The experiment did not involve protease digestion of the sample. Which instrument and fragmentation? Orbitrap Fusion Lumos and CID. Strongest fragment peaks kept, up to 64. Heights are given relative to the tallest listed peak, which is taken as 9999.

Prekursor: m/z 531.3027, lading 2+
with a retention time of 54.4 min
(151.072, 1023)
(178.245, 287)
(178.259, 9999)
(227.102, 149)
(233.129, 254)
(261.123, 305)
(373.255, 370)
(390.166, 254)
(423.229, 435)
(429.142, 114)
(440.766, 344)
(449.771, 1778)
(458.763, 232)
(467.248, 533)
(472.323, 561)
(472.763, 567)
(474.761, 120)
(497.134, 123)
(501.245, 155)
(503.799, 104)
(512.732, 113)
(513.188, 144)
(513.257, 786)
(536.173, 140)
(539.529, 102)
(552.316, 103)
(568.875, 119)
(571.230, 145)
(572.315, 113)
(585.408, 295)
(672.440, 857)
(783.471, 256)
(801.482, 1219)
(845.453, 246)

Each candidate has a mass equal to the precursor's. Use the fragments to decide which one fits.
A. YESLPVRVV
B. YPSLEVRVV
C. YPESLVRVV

Candidate C, YPESLVRVV.

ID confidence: very strong, 99%
Peak identities:
  449.77 y8++
  801.48 y7+
  672.44 y6+
  472.76 b8++
  472.32 y4+
  423.23 b7++
  373.26 y3+
  440.77 y8-H2O++
  261.12 b2+
  585.41 y5+
  783.47 y7-H2O+
  233.13 a2+
  390.17 b3+
  845.45 b7+